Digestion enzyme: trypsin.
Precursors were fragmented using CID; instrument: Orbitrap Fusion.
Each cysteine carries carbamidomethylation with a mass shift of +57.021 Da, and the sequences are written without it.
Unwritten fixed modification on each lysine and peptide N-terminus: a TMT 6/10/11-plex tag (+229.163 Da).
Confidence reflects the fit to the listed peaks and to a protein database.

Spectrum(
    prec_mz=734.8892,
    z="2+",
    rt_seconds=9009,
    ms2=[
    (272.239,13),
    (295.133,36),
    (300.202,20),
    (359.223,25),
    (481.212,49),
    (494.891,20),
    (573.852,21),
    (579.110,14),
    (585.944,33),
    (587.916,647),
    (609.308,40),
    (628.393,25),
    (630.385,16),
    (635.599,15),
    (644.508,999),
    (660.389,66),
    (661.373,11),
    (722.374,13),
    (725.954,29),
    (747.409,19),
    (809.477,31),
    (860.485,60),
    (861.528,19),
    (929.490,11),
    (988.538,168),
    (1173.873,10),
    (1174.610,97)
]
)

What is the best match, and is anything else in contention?
#1 EMGLSLQWLY	secure

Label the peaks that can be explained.
609.31 = y4, 722.37 = y5, 359.22 = b1, 660.39 = b4, 747.41 = b5, 860.49 = b6, 988.54 = b7, 1174.61 = b8

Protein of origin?
Transferrin receptor protein 1 (TFRC, P02786), residues 634 to 643.

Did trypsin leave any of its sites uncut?
Zero.

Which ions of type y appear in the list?
y4 and y5.